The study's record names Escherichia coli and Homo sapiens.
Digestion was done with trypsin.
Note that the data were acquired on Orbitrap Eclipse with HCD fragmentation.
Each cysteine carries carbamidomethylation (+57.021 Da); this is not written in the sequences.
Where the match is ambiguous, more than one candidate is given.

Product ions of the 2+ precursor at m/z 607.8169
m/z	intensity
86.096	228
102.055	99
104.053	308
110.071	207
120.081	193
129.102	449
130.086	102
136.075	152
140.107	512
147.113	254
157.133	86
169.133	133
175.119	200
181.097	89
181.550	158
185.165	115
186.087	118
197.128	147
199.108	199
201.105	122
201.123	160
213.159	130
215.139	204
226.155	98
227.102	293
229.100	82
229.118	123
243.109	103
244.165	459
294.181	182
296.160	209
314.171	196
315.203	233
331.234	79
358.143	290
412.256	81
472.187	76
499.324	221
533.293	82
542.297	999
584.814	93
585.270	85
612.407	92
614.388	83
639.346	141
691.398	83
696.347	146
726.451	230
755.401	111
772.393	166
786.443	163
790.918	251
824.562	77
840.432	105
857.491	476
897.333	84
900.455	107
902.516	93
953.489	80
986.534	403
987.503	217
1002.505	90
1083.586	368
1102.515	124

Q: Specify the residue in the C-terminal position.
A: K, that is, lysine.

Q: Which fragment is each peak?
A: Imm-L/I = 86.096, Imm-E = 102.055, Imm-M = 104.053, y1-H2O = 129.102, y1-NH3 = 130.086, y1 = 147.113, int PE-CO = 199.108, a2 = 201.105, y2-H2O = 226.155, int PE = 227.102, b2 = 229.100, y2 = 244.165, y3 = 315.203, b3 = 358.143, int NIK[Propionyl] = 412.256, int PEMN = 472.187, y4 = 499.324, y9-H2O++ = 533.293, y9++ = 542.297, int PEMNI = 585.270, y5 = 612.407, y6 = 726.451, y7 = 857.491, y8 = 986.534, y9 = 1083.586

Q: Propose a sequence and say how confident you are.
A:
  MPEMNIK[Propionyl]APK [90%]

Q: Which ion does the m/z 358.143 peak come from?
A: The m/z 358.143 peak is b3, meaning the first 3 residues (MPE), charge 1+.

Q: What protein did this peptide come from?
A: Neuroblast differentiation-associated protein AHNAK (AHNAK, Q09666, Homo sapiens), residues 936 to 945.